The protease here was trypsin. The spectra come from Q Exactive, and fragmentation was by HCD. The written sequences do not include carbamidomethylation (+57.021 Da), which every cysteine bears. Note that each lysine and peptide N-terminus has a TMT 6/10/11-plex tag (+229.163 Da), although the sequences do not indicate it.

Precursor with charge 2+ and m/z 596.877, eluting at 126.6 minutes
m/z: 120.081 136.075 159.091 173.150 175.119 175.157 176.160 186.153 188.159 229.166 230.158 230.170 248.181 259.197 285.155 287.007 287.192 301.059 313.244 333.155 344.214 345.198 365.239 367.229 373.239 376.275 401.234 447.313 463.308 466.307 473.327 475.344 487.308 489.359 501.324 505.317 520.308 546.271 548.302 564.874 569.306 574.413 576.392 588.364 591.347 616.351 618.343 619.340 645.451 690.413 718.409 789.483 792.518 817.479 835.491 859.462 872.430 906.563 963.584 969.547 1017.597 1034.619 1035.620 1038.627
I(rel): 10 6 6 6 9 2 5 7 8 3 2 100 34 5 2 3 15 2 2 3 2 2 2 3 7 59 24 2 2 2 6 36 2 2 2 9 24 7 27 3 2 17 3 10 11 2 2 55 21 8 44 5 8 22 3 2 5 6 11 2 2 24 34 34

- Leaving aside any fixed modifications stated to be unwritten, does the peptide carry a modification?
  Negative.

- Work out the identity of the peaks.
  [(376.275, "y1"), (475.344, "y2"), (574.413, "y3"), (645.451, "y4"), (792.518, "y5"), (906.563, "y6"), (287.192, "b1"), (401.234, "b2"), (548.302, "b3"), (619.340, "b4"), (718.409, "b5"), (817.479, "b6"), (259.197, "a1"), (373.239, "a2"), (520.308, "a3"), (591.347, "a4"), (690.413, "a5"), (789.483, "a6"), (588.364, "precursor-NH3++"), (333.155, "int NFA"), (120.081, "immonium F"), (230.170, "tag ion")]

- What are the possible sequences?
  1) GNFAVVK (prob. 99%)

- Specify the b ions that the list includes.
  b1, b2, b3, b4, b5 and b6.

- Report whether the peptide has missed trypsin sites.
  There are none.